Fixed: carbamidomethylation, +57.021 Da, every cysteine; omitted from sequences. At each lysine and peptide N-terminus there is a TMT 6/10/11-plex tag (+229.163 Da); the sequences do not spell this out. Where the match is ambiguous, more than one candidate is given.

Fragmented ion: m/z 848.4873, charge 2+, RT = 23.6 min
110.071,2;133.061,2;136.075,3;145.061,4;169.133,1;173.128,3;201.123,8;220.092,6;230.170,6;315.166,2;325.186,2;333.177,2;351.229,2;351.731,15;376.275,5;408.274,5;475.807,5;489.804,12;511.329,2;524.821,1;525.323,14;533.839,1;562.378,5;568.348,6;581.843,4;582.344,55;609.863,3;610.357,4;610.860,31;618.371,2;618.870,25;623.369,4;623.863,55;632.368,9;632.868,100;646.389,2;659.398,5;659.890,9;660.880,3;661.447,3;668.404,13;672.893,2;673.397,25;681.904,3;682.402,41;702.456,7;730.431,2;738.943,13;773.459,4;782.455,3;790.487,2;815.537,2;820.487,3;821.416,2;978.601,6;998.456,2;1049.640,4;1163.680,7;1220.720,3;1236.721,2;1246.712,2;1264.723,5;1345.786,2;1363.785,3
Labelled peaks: b7(2+) 632.868, b7-H2O(2+) 623.863, b6(2+) 582.344, b8(2+) 682.402, b8-H2O(2+) 673.397, b9(2+) 738.943, int TV 201.123, b6 1163.680, b2 702.456, y3 220.092, intact tag 230.170, b4 978.601, b7 1264.723, b5 1049.640, int SG 145.061, b10-H2O(2+) 773.459, int TV-CO 173.128, b10(2+) 782.455, b8 1363.785, imm(Y) 136.075, b3 815.537, y2 133.061, y4 333.177, y4-H2O 315.166, b9-NH3(2+) 730.431, b7-H2O 1246.712, b8-H2O 1345.786
Matches:
* KDLYANTVLSGG [very high]
Molecular formula: C70[13C]8H128N16[15N]2O23; Bond coverage: 9 of 11; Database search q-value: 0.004; Measured neutral mass: 1694.960 Da

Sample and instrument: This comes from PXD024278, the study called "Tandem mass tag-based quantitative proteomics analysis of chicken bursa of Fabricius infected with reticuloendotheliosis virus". The sample analysed here came from Gallus gallus. Sample conditions: strain: specific-pathogen-free chicken; material: bursa of Fabricius; fraction: 8. The protease here was trypsin. Instrument = Q Exactive Plus; fragmentation = HCD.